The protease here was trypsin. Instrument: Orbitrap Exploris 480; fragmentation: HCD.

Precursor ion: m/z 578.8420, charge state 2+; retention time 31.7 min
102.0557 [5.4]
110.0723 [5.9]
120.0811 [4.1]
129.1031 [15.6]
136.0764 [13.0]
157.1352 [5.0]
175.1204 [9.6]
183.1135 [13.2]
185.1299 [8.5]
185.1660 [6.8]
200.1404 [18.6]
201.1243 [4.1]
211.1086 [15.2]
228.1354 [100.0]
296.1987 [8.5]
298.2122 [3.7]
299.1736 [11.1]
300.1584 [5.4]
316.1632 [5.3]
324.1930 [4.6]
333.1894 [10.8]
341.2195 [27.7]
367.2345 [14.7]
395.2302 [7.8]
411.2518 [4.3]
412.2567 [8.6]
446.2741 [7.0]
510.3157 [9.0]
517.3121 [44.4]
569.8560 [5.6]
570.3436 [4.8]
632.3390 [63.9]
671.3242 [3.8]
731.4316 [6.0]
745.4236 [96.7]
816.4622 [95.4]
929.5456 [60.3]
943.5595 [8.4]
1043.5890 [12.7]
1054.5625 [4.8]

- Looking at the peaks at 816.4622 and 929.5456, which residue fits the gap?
  Gap 113.0834: leucine or isoleucine (L/I), residue mass 113.0841.

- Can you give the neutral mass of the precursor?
  Result 1155.669 Da; calc: (m/z − 1.00728) × 2.

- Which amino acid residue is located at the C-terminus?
  Arginine (R).

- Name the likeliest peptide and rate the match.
  LNLALDALTGR [almost certain, 99%]

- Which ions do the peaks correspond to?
  157.1352: int. LA-CO; 175.1204: y(1); 185.1299: int. LA; 200.1404: a(2); 211.1086: b(2)-NH3; 228.1354: b(2); 298.2122: int. LAL; 299.1736: int. NLA; 300.1584: int. ALD; 316.1632: y(3)-NH3; 324.1930: b(3)-NH3; 333.1894: y(3); 341.2195: b(3); 395.2302: b(4)-NH3; 412.2567: b(4); 446.2741: y(4); 517.3121: y(5); 632.3390: y(6); 745.4236: y(7); 816.4622: y(8); 929.5456: y(9); 1043.5890: y(10)

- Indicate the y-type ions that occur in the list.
  y1, y3, y4, y5, y6, y7, y8, y9 and y10.

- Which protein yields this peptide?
  Potassium-transporting ATPase KdpC subunit (kdpC, A0A8S0VXW0), residues 183 to 193.

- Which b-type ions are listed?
  b2, b3 and b4.